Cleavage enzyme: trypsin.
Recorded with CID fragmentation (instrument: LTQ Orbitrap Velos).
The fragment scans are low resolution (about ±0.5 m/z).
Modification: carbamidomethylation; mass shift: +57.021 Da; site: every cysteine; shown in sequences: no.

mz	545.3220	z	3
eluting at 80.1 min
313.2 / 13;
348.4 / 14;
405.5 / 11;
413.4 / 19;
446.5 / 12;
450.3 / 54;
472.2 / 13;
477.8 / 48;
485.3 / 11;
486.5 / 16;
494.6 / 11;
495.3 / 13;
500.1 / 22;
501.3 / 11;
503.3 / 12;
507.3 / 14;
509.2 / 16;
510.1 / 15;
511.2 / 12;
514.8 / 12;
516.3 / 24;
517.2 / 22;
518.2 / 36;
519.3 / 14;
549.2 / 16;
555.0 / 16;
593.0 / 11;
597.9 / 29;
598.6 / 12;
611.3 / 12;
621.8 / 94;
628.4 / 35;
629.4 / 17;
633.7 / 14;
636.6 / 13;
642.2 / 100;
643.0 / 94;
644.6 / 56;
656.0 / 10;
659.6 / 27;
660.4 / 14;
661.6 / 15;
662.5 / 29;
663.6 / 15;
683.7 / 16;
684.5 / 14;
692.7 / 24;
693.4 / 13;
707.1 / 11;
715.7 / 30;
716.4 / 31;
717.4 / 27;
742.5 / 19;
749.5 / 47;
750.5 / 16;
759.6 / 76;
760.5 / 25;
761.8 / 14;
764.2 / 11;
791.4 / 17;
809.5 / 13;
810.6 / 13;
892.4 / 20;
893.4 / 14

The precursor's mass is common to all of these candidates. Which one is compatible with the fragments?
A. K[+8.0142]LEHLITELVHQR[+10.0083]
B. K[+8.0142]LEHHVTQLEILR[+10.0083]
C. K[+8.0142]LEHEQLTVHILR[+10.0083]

A
Matched ions (b and y): 17 for A, 4 for B and 6 for C.

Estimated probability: 99%
Ions assigned:
313.2 y(2)
450.3 y(3)
477.8 b(8)-H2O^2+
503.3 y(8)^2+
516.3 b(4)
549.2 y(4)
593.0 b(10)^2+
628.4 y(10)^2+
661.6 b(11)^2+
662.5 y(5)
663.6 y(5) iso1
742.5 b(6)
749.5 y(12)^2+
791.4 y(6)
892.4 y(7)
893.4 y(7) iso1